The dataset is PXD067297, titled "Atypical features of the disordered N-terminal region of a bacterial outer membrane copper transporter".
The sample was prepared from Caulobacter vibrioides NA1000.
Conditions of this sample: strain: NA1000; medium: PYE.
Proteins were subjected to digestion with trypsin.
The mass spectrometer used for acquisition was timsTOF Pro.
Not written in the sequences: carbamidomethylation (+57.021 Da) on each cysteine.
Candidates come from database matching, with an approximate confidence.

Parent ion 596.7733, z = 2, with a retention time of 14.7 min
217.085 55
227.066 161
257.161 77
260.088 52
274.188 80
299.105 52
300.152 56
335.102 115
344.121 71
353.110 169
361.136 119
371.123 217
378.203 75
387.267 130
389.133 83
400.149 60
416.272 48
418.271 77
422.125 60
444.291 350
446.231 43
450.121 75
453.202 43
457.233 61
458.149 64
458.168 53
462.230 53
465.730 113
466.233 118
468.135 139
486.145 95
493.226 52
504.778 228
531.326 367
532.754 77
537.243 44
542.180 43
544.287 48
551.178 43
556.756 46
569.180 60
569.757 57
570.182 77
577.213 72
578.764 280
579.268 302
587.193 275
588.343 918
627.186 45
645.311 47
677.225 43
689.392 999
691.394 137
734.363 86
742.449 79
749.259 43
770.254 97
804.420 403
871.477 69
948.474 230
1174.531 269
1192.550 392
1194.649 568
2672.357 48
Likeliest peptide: EDGSN[+0.9840]TGSGLVR (prob. 0.99)
Modified residues: deamidation on N5
Molecular formula: C46H77N15O22
Mass error: -3.9 ppm
Intensity explained: 56%
Backbone bonds with an ion: 9 of 11
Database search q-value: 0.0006
From protein: TonB-dependent receptor (CCNA_00210, A0A0H3C4Q2)
Position in protein: 345-356
Protein's organism: Caulobacter vibrioides
Residues the ladder does not order: E1-D2, V11-R12
Annotated peaks: {"y2": 274.188, "y3": 387.267, "y4": 444.291, "y5": 531.326, "y6": 588.343, "y7": 689.392, "y8": 804.420, "y9++": 446.231, "y10": 948.474, "b4": 389.133, "b8": 749.259, "y2-NH3": 257.161, "y10-H2O++": 465.730, "y10-NH3++": 466.233, "b2-H2O": 227.066, "b4-H2O": 371.123, "b5-H2O": 486.145, "b6-H2O": 587.193, "a2": 217.085, "a4": 361.136, "precursor": 1192.550, "internal DGS": 260.088}